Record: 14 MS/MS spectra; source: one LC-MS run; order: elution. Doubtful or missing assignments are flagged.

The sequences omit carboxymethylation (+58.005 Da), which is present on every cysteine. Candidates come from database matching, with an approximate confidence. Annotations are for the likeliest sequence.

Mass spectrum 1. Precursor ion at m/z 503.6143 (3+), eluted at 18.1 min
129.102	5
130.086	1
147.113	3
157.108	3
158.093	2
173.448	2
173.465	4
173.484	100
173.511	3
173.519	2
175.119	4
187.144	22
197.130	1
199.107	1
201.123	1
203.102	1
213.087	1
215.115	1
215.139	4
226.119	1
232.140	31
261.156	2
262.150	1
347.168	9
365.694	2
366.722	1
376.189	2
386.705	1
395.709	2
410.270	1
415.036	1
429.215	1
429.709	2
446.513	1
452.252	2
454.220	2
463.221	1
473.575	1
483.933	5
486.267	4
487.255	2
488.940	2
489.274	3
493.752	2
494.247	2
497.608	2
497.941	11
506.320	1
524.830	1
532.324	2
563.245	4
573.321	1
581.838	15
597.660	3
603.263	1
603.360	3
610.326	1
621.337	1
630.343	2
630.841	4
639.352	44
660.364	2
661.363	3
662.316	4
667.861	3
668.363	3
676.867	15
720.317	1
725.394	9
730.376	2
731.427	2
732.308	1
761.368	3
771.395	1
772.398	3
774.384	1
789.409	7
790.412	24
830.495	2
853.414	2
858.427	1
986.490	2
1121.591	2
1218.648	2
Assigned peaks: 157.108 is y1-H2O | 158.093 is y1-NH3 | 175.119 is y1 | 215.115 is y2-NH3 | 232.140 is y2 | 347.168 is y3 | 493.752 is y9(2+) | 497.608 is precursor-H2O(3+) | 497.941 is precursor-NH3(3+) | 506.320 is b4-NH3 | 563.245 is y5 | 573.321 is b10-NH3(2+) | 581.838 is b10(2+) | 630.343 is b11-H2O(2+) | 630.841 is b11-NH3(2+) | 639.352 is b11(2+) | 662.316 is y6 | 667.861 is b12(2+) | 668.363 is b12(2+)+i | 676.867 is y12(2+) | 731.427 is b6-NH3 | 830.495 is b7-NH3 | 986.490 is y9
Sequences that fit: {"RPLRPQVVTDDGR": "99%"}
Calculated mass: 1507.8219 Da | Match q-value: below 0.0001

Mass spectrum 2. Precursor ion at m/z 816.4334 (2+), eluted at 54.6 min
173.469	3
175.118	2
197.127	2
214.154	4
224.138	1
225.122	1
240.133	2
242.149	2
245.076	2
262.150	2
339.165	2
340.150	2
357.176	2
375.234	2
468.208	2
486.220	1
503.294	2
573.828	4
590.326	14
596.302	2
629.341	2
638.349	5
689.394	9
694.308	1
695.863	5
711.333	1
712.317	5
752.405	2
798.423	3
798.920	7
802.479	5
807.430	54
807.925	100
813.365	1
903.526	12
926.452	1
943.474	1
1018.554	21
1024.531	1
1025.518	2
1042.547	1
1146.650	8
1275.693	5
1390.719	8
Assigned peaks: 175.118 is y1 | 214.154 is a2 | 224.138 is b2-H2O | 225.122 is b2-NH3 | 242.149 is b2 | 245.076 is internal DE | 262.150 is y2 | 339.165 is b3-H2O | 340.150 is b3-NH3 | 357.176 is b3 | 375.234 is y3 | 468.208 is b4-H2O | 486.220 is b4 | 503.294 is y4 | 573.828 is y10(2+) | 590.326 is y5 | 596.302 is b5-H2O | 629.341 is y11-H2O(2+) | 638.349 is y11(2+) | 689.394 is y6 | 695.863 is y12(2+) | 711.333 is b6-H2O | 712.317 is b6-NH3 | 752.405 is y13(2+) | 802.479 is y7 | 807.430 is precursor-H2O(2+) | 807.925 is precursor-NH3(2+) | 813.365 is b7-NH3 | 903.526 is y8 | 926.452 is b8-NH3 | 943.474 is b8 | 1018.554 is y9 | 1024.531 is b9-H2O | 1025.518 is b9-NH3 | 1042.547 is b9 | 1146.650 is y10 | 1275.693 is y11 | 1390.719 is y12
Sequences that fit: {"QLDEKDTLVSQLSR": "99%"}
Calculated mass: 1630.8526 Da | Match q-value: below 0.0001

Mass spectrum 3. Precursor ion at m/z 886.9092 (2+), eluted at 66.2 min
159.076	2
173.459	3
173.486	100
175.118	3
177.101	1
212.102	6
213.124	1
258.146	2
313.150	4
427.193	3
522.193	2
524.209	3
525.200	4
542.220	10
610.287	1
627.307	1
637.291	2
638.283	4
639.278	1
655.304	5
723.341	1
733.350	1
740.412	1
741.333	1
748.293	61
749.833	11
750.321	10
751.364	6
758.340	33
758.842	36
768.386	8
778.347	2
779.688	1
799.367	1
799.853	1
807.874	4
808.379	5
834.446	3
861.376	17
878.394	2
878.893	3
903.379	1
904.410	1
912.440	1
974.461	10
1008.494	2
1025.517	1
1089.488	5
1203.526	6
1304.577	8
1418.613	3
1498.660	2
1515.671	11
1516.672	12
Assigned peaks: 159.076 is b2 | 175.118 is y1 | 212.102 is internal PN | 258.146 is b3 | 313.150 is internal PNT | 427.193 is internal PNTN | 522.193 is y4 | 542.220 is internal PNTND | 655.304 is internal PNTNDI | 748.293 is y6 | 749.833 is y13-NH3(2+) | 758.340 is y13(2+) | 758.842 is y13(2+)+i | 807.874 is y14(2+) | 808.379 is y14(2+)+i | 861.376 is y7 | 878.394 is precursor-NH3(2+) | 878.893 is precursor-NH3(2+)+i | 912.440 is b9 | 974.461 is y8 | 1008.494 is b10-NH3 | 1025.517 is b10 | 1089.488 is y9 | 1203.526 is y10 | 1304.577 is y11 | 1418.613 is y12 | 1515.671 is y13 | 1516.672 is y13+i
Sequences that fit: {"SAVPNTNDIIPECADR": "99%"}
Calculated mass: 1771.8047 Da | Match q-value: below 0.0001

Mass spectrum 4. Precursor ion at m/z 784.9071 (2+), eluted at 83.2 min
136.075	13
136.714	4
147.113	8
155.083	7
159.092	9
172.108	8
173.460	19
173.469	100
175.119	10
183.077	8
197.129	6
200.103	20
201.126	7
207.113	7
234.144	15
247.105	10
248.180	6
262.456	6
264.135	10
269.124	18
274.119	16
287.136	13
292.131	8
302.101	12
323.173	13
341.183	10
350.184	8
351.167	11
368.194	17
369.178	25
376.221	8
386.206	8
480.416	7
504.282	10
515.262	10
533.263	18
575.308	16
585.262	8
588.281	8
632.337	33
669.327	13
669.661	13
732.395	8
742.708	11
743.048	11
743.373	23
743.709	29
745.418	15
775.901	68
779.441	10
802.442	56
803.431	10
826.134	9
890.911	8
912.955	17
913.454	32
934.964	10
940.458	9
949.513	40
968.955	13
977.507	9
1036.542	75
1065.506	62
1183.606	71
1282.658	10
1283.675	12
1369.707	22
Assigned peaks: 147.113 is y1 | 172.108 is a2 | 183.077 is b2-NH3 | 200.103 is b2 | 234.144 is y2 | 269.124 is b3-H2O | 274.119 is internal SFG-H2O | 287.136 is b3 | 292.131 is internal SFG | 368.194 is b4-H2O | 369.178 is b4-NH3 | 376.221 is y4 | 386.206 is b4 | 504.282 is y5 | 515.262 is b5-H2O | 533.263 is b5 | 575.308 is y6 | 632.337 is y7 | 745.418 is y8 | 775.901 is precursor-H2O(2+) | 802.442 is y9 | 949.513 is y10 | 1036.542 is y11 | 1183.606 is y12 | 1282.658 is y13 | 1369.707 is y14
Sequences that fit: {"QASVFSFGLGAQAASK": "99%"}
Calculated mass: 1567.7995 Da | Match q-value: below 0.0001

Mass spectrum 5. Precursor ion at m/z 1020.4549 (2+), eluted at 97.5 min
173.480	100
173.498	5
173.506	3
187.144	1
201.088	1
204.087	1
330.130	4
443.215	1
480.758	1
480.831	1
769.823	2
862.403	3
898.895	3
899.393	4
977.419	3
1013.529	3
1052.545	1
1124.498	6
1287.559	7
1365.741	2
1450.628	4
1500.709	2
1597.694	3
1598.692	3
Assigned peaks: 201.088 is b2 | 330.130 is b3 | 443.215 is b4 | 862.403 is y8 | 1124.498 is y10 | 1287.559 is y11 | 1450.628 is y12 | 1597.694 is y13 | 1598.692 is y13+i
Sequences that fit: {"AEEIFYYFDTNTGQEGR": "99%"}
Calculated mass: 2038.8908 Da | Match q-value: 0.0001

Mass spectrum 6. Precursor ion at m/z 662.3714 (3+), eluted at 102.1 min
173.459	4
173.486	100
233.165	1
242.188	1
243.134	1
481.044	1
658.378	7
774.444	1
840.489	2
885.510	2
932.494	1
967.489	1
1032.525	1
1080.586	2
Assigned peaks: 242.188 is b2 | 658.378 is y6 | 840.489 is b7 | 885.510 is y8
Sequences that fit: {"LKELLDQLM(ox)NLPLDSVK": "90%"}
Calculated mass: 1984.0915 Da | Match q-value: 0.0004

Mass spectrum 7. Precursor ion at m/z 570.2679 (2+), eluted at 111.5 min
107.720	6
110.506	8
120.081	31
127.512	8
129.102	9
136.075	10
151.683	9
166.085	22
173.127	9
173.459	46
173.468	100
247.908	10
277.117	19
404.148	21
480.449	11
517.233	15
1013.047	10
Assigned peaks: 120.081 is immonium F | 166.085 is y1 | 277.117 is y2-NH3 | 404.148 is b3 | 517.233 is b4
Sequences that fit: {"LCELLSEQF": "90%"}
Calculated mass: 1138.5216 Da | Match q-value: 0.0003

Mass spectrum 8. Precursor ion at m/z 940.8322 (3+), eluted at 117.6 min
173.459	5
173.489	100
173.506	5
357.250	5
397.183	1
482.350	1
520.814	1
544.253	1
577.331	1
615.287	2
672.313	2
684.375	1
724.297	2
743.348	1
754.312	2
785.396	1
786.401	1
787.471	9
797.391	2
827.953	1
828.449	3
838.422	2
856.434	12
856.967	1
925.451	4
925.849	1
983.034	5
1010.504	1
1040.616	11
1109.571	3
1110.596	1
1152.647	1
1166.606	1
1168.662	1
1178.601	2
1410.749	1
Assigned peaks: 357.250 is y3 | 397.183 is b6 | 520.814 is y10(2+) | 577.331 is y5 | 615.287 is b8 | 743.348 is b10 | 787.471 is y7 | 827.953 is y16(2+) | 838.422 is b11-H2O | 856.434 is b11 | 983.034 is y20(2+) | 1010.504 is b13 | 1040.616 is y10 | 1109.571 is b14 | 1166.606 is b15 | 1168.662 is y11 | 1410.749 is precursor(2+)
Sequences that fit: {"APGGGGAFAGIPGVGPFGGQQPGVPLGYPIK": "90%"}
Calculated mass: 2819.4759 Da | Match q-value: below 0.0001

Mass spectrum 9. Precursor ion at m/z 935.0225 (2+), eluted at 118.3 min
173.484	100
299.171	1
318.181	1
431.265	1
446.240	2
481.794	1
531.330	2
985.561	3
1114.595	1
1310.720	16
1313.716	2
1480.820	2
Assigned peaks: 446.240 is b4 | 985.561 is y9 | 1114.595 is y10 | 1310.720 is y12 | 1480.820 is b14
Sequences that fit: {"FLQGLPVEPALLSDELK": "90%"}
Calculated mass: 1868.0295 Da | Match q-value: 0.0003

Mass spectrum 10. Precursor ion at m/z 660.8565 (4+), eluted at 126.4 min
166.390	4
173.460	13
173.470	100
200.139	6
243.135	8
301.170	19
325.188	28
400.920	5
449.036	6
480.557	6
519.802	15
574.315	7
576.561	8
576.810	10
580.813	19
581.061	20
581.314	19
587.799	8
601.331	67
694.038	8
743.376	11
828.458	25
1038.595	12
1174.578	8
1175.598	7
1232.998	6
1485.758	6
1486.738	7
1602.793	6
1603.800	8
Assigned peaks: 301.170 is y5(2+) | 325.188 is internal PLN | 519.802 is y9(2+) | 587.799 is b10(2+) | 601.331 is y5 | 743.376 is b13-H2O(2+) | 828.458 is y7 | 1038.595 is y9
Sequences that fit: {"LSFLYLDHNALESVPLNLPESLR": "60%", "something else": "40%"}

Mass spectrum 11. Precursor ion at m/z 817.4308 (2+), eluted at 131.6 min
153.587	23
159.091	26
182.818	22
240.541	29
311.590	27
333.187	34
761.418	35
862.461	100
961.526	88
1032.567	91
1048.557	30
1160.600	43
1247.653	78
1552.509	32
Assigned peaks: 159.091 is immonium W | 333.187 is y3 | 761.418 is y7 | 862.461 is y8 | 961.526 is y9 | 1032.567 is y10 | 1247.653 is y12
Sequences that fit: {"WSLSQAVTSLIDTGR": "90%"}
Calculated mass: 1632.8471 Da | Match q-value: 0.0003

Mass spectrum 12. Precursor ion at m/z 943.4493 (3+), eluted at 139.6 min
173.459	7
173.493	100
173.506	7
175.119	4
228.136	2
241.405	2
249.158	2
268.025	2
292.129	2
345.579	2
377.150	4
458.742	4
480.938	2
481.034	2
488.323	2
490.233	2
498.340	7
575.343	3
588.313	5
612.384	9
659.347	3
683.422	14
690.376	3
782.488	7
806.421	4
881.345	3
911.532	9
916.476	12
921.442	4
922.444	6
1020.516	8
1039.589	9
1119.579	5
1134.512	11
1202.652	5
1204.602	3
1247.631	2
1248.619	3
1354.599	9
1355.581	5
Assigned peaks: 175.119 is y1 | 377.150 is b3 | 458.742 is y8(2+) | 488.323 is y4 | 490.233 is b4 | 575.343 is y5 | 690.376 is y6 | 916.476 is y8 | 1134.512 is y10 | 1354.599 is y12
Sequences that fit: {"DFNLLEQTETLGIGYGCPEDSLISR": "90%"}
Calculated mass: 2827.3222 Da | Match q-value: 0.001
Another precursor seems to contribute: LLTIELNPDNAAIAQQVVDFAGLQDR, charge 3, m/z 942.17; its peaks: 588.313 is y5 | 659.347 is y6 | 806.421 is y7 | 921.442 is y8 | 1020.516 is y9 | 1119.579 is y10

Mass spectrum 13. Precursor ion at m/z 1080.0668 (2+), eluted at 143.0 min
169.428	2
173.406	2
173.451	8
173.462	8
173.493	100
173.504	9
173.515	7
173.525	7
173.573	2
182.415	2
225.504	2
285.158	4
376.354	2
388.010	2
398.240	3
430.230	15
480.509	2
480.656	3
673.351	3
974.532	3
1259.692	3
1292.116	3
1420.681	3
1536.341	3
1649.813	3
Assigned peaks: 285.158 is b3 | 398.240 is b4 | 430.230 is y4 | 673.351 is y7 | 974.532 is y10 | 1259.692 is y13 | 1420.681 is y14
Sequences that fit: {"IGNILDLCTALSTLSGVPADK": "90%"}
Calculated mass: 2158.1191 Da | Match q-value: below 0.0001

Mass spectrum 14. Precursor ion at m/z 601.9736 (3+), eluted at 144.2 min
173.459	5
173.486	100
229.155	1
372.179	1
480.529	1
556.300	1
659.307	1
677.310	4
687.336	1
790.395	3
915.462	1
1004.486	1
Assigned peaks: 556.300 is b5 | 659.307 is y6-H2O | 677.310 is y6 | 687.336 is b6 | 790.395 is y7 | 915.462 is b8 | 1004.486 is y9
Sequences that fit: {"AIIEEMLDVLEQSEGK": "90%"}
Calculated mass: 1802.8972 Da | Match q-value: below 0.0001

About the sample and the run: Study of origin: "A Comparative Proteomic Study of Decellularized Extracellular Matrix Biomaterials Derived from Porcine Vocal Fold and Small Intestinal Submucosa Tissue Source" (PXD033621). Origin (species): Sus scrofa. enzyme=trypsin. Recorded on Orbitrap Fusion.